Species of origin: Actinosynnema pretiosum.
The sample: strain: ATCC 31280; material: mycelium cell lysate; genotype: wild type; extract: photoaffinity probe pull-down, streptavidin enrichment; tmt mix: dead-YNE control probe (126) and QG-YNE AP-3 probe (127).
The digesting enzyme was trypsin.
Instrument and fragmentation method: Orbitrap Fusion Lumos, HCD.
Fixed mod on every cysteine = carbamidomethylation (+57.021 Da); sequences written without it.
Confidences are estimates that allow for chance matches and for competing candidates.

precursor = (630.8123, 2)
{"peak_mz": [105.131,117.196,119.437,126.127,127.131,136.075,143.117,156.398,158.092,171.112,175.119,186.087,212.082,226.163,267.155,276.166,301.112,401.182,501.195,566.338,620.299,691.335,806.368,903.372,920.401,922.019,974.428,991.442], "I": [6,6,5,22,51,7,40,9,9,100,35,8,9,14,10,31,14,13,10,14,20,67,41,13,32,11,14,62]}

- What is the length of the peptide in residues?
  Its length is 12 residues.

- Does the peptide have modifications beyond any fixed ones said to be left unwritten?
  No modification to report.

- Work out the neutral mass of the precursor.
  M = (m/z − 1.00728) × 2 = 1259.610 Da.

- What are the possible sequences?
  {"VAVANDATNETR": "99%"}

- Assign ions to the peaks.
  b2 = 171.112; y6 = 691.335; y9 = 991.442; y7 = 806.368; a2 = 143.117; y1 = 175.119; y8 = 920.401; y2 = 276.166; y5 = 620.299; internal AND = 301.112; y8-NH3 = 903.372; y1-NH3 = 158.092; internal AN = 186.087

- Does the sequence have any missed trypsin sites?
  There are none.

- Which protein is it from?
  Lipoprotein (KCV87_17355, A0AA45LD21), residues 137 to 148.